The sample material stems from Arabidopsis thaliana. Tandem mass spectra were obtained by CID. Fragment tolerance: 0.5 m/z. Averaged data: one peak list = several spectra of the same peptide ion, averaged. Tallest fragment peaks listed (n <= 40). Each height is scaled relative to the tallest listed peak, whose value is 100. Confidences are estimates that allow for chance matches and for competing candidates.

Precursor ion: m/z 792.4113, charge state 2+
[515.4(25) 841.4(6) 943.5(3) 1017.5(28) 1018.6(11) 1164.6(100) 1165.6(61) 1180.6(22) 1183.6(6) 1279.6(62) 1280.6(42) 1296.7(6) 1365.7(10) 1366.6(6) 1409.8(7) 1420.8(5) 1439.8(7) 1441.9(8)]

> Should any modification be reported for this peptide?
Yes, it has an iTRAQ 8-plex tag on the N-terminus and carbamidomethylation on C4.

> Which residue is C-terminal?
Residue: arginine (R).

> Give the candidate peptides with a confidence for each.
(+304.21)-DFGC(+57.02)GVELINR
Conf.: secure
Next best: none close

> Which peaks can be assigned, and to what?
1164.6 -> y(10), 1165.6 -> y(10) 13C, 1017.5 -> y(9), 515.4 -> y(4), 1018.6 -> y(9) 13C, 1409.8 -> b(10), 841.4 -> b(5), 943.5 -> y(8)-NH3

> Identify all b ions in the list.
b5 and b10.

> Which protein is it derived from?
Probable pterin-4-alpha-carbinolamine dehydratase, chloroplastic (ATP1, Q9LU63), residues 149 to 159.